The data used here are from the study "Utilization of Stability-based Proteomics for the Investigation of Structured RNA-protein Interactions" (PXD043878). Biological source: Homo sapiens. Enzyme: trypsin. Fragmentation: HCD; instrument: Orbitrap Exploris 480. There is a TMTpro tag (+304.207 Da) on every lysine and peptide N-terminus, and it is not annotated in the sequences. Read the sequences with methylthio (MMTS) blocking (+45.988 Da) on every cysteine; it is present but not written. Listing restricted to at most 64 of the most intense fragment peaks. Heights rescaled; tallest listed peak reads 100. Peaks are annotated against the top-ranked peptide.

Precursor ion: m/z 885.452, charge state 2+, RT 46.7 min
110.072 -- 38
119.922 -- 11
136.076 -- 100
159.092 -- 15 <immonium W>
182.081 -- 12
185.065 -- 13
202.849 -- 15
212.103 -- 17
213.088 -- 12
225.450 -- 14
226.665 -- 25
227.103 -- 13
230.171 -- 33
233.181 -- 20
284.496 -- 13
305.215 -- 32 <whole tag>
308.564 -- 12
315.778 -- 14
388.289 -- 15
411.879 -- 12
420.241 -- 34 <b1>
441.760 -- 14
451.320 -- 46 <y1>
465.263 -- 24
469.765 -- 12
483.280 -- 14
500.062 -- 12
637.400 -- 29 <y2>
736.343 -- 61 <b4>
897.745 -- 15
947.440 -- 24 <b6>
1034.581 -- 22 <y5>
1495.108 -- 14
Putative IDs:
* DNSDPNWWK (secure)
Mods: only the fixed ones | Molecular formula: C68[13C]14H118N16[15N]4O23 | Share of listed intensity explained: 35% | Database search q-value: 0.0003 | Protein match: Growth factor receptor-bound protein 2 (GRB2, P62993) | Species: Homo sapiens | Peptide ends: one end was not made by the enzyme | Order not fixed by the main ion series: N2-D4, P5-N6